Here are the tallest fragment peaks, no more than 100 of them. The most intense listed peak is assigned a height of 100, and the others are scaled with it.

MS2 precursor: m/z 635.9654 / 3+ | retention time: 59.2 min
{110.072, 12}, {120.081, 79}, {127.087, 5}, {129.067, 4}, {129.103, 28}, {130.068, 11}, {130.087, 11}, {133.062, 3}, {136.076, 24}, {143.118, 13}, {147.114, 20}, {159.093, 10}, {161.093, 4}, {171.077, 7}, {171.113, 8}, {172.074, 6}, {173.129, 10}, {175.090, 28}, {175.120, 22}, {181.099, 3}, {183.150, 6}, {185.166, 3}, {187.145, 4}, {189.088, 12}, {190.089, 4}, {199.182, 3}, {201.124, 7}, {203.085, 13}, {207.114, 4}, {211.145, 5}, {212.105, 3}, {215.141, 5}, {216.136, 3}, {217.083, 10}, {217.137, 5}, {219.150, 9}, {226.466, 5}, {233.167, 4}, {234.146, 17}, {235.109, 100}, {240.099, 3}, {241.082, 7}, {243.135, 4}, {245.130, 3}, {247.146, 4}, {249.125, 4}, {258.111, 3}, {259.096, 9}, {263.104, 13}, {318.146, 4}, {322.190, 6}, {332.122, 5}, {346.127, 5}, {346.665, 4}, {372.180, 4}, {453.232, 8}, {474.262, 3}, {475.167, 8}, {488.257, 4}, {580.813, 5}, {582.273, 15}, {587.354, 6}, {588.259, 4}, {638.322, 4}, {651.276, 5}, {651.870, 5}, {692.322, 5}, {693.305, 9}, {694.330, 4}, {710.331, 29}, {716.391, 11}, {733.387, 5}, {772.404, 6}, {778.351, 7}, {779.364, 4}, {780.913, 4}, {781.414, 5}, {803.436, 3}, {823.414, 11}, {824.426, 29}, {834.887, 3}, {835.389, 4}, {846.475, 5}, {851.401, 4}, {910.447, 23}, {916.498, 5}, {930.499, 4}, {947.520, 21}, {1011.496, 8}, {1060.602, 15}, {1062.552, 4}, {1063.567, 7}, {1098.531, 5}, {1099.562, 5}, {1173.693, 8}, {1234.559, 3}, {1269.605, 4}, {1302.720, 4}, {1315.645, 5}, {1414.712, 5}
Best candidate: MASTFVGNSTSIQEMFR
Estimated confidence: 0.99
Formula: C81H128N22O27S2
Calculated monoisotopic mass: 1904.8761 Da
Explained intensity: 29%
Bond coverage: 12 of 16
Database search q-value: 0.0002
Neutral mass: 1904.874 Da
Order taken from the database: M1-A2, S3-V6
Fragment ions: 175.120 is y_1 +R | 322.190 is y_2 +F | 453.232 is y_3 +M | 582.273 is y_4 +E | 710.331 is y_5 +Q | 823.414 is y_6 +I | 910.447 is y_7 +S | 1011.496 is y_8 +T | 1098.531 is y_9 +S | 1269.605 is y_11 +GN | 203.085 is b_2 +MA | 694.330 is b_7 | 692.322 is y_5-18 | 693.305 is y_5-17 | 346.665 is y_5-18^2 | 175.090 is a_2 | 120.081 is imm F

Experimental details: The digestion used trypsin. Fragmentation was carried out by HCD.